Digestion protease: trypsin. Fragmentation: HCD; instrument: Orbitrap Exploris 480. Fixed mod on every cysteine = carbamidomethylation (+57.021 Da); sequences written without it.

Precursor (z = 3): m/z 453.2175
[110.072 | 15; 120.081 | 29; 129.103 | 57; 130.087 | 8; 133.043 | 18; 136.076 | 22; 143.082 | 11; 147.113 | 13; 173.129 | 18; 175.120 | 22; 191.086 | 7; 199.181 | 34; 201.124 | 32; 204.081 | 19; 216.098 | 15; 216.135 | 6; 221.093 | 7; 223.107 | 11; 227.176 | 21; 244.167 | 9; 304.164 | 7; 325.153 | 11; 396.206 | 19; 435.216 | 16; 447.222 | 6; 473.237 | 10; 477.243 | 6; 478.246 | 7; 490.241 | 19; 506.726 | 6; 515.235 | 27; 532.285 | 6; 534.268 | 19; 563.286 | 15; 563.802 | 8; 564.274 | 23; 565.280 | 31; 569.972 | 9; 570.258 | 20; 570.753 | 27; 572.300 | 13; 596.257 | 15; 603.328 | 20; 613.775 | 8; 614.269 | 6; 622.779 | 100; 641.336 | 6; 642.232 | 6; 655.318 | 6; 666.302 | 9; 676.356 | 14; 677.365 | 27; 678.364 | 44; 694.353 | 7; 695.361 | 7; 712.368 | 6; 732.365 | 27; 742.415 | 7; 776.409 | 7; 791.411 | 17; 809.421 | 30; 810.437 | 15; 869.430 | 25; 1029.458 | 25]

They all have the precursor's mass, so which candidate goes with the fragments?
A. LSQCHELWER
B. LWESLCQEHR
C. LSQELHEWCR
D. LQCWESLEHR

A, i.e. LSQCHELWER. Matching the b and y ions to the spectrum gives 11 for A, 2 for B, 5 for C and 3 for D.

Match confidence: near certain, 99%
Labelled peaks: 175.120 = y1, 304.164 = y2, 490.241 = y3, 603.328 = y4, 732.365 = y5, 869.430 = y6, 435.216 = y6²⁺, 1029.458 = y7, 515.235 = y7²⁺, 622.779 = y9²⁺, 201.124 = b2, 506.726 = y7-NH3²⁺, 570.258 = y8-H2O²⁺, 570.753 = y8-NH3²⁺, 613.775 = y9-H2O²⁺, 614.269 = y9-NH3²⁺, 173.129 = a2, 110.072 = H immonium, 133.043 = C(cam) immonium